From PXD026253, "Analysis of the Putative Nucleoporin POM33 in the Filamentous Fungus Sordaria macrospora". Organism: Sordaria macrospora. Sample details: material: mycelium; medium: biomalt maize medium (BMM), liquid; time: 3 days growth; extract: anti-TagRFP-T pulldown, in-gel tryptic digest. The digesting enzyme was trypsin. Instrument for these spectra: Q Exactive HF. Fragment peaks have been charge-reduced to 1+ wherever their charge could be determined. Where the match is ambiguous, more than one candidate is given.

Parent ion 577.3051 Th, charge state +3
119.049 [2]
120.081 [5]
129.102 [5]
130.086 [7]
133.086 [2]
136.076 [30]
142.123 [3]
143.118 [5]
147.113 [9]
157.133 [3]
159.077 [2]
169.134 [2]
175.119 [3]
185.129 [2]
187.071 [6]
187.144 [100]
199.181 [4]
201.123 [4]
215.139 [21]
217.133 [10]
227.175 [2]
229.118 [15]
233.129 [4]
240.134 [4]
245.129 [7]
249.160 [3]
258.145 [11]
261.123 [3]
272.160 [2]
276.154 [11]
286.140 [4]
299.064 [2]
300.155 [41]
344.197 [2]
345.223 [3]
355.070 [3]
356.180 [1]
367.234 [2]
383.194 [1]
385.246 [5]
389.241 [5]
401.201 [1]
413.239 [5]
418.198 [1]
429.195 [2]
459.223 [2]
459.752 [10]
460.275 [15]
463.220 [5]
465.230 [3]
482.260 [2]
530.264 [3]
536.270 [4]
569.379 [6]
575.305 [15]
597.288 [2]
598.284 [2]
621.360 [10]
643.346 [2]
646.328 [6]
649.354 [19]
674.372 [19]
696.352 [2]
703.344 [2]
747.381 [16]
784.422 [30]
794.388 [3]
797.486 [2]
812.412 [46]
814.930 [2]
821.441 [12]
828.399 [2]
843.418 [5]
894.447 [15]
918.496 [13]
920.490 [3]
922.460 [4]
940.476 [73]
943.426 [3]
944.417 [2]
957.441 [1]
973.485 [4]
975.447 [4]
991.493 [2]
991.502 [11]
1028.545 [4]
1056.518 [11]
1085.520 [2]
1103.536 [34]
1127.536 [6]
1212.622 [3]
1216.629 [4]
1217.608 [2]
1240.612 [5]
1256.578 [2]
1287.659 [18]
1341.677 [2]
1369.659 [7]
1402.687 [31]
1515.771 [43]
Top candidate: TLIDALYPFVDALEK, carrying a sodium ion in place of a proton (+21.982 Da) at an undetermined site, 0.90
Source protein: Dihydroxyacetone kinase (SMACR_02626, A0A8S9A4M4) | Residues: 547-561 | Organism: Sordaria macrospora
Peak labels: 187.144 = a2 | 812.412 = b7 | 1515.771 = y13 | 300.155 = int(DAL) | 1402.687 = y12 | 784.422 = a7 | 136.076 = Imm-Y | 215.139 = b2 | 649.354 = b6 | 674.372 = y6 | 575.305 = y5 | 460.275 = y4 | 918.496 = y8 | 821.441 = y7 | 276.154 = y2 | 258.145 = y2-H2O | 621.360 = a6 | 217.133 = int(PF-CO) | 459.752 = y8(2+) | 147.113 = y1 | 130.086 = y1-NH3 | 245.129 = int(PF) | 187.071 = int(DA) | 129.102 = y1-H2O | 120.081 = Imm-F | 389.241 = y3 | 286.140 = int(VDA) | 233.129 = int(YP-CO) | 536.270 = b5 | 199.181 = int(LI-CO) | 157.133 = int(AL-CO) | 261.123 = int(YP) | 465.230 = b4 | 530.264 = int(PFVDA) | 185.129 = int(AL) | 459.223 = int(PFVD) | 227.175 = int(LI) | 159.077 = int(DA-CO) | 344.197 = int(PFV) | 1341.677 = b12 | 643.346 = int(PFVDAL) | 429.195 = int(DALE) | 814.930 = y14(2+)